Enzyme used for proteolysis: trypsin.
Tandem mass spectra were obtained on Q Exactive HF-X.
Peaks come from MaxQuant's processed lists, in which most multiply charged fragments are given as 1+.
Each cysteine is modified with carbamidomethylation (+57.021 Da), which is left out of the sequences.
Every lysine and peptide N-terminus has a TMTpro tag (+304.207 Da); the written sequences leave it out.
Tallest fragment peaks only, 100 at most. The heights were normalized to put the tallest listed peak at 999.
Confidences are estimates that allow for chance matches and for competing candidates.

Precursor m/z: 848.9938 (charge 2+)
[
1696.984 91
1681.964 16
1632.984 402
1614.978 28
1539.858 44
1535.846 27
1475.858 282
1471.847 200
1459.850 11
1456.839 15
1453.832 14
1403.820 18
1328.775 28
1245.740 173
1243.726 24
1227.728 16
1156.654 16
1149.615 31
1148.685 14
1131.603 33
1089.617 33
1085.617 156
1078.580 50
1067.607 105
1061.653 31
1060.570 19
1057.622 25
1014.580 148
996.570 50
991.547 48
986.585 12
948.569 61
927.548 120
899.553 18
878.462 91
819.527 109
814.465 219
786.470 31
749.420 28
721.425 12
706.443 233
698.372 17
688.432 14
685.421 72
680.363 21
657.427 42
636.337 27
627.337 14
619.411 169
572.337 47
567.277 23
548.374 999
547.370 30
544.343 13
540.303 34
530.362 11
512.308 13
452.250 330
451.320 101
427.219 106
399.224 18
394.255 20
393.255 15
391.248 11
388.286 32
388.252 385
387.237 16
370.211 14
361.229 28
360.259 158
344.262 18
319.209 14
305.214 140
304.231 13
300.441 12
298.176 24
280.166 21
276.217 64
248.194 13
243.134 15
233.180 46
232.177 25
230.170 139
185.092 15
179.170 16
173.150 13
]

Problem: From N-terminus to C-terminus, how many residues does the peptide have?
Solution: 10 residues.

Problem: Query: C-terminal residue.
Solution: That is lysine (K).

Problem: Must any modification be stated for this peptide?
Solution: Yes; oxidation on M1.

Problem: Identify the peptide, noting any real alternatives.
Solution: M(ox)PSLEISAPK
Certainty: confident, 99%

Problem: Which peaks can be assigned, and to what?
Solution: 548.374 (y2), 452.250 (b1), 706.443 (y4), 814.465 (b5-CH4SO), 1245.740 (y9), 619.411 (y3), 1085.617 (b8-CH4SO), 1014.580 (b7-CH4SO), 305.214 (cleaved tag), 927.548 (b6-CH4SO), 819.527 (y5), 427.219 (internal-PSLE), 451.320 (y1), 1696.984 (precursor), 878.462 (b5), 685.421 (b4-CH4SO), 948.569 (y6), 1078.580 (b7), 991.547 (b6), 572.337 (b3-CH4SO), 540.303 (internal-PSLEI), 1131.603 (b8-H2O), 1149.615 (b8), 1061.653 (y7), 749.420 (b4), 636.337 (b3), 298.176 (internal-PSL), 280.166 (internal-PSL-H2O), 1060.570 (b7-H2O), 1227.728 (y9-H2O), 627.337 (internal-PSLEIS), 688.432 (y4-H2O), 1148.685 (y8), 721.425 (a4), 530.362 (y2-H2O)

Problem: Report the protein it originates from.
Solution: Neuroblast differentiation-associated protein AHNAK (AHNAK, Q09666), residues 4906 to 4915.

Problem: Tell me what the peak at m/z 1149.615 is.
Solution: m/z 1149.615 is b8: the first 8 residues (MPSLEISA), charge 1+.

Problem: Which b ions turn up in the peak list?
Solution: b1, b3, b4, b5, b6, b7 and b8.